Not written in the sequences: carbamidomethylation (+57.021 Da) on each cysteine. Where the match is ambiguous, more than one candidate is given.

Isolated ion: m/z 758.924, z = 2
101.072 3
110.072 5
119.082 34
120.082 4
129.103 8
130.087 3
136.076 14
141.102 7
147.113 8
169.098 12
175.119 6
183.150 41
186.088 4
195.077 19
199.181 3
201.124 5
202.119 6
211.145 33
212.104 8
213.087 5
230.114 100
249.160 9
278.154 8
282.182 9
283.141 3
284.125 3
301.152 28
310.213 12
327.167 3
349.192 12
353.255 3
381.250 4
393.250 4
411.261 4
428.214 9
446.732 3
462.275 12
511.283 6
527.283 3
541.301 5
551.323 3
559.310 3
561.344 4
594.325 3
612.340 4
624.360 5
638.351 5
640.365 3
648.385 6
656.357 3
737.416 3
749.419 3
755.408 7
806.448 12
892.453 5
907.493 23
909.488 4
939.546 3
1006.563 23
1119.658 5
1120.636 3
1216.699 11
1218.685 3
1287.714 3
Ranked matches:
* TQAPIVTGTSVIAMK [99%]
Monoisotopic mass: 1515.8331 Da
Backbone bonds with an ion: 12 of 14
Protein's organism: Neurospora crassa
Neutral mass: 1515.833 Da
Cleavage: one end was not made by the enzyme
Order taken from the database: T1-Q2, T9-S10
Ion assignments: 147.113 = y1; 278.154 = y2; 349.192 = y3; 462.275 = y4; 561.344 = y5; 749.419 = y7; 806.448 = y8; 907.493 = y9; 1006.563 = y10; 1119.658 = y11; 1216.699 = y12; 230.114 = b2; 301.152 = b3; 511.283 = b5; 129.103 = y1-H2O; 130.087 = y1-NH3; 551.323 = y11-H2O^2; 212.104 = b2-H2O; 213.087 = b2-NH3; 283.141 = b3-H2O; 284.125 = b3-NH3; 202.119 = a2; 141.102 = internal AP-CO; 169.098 = internal AP; 183.150 = internal PI-CO; 201.124 = internal VT; 211.145 = internal PI; 282.182 = internal API; 310.213 = internal PIV; 381.250 = internal APIV; 411.261 = internal PIVT; 101.072 = immonium Q

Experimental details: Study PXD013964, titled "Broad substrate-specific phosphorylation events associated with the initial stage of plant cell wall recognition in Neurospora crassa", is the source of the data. organism=Neurospora crassa. The sample: strain: FGSC 2489; genotype: wild type; medium: Vogel's salts, pre-grown on 2% sucrose; treatment: D-xylose; dose: 2 mM; time: 2 minute. Digestion of the proteins employed trypsin. Measured on Q Exactive.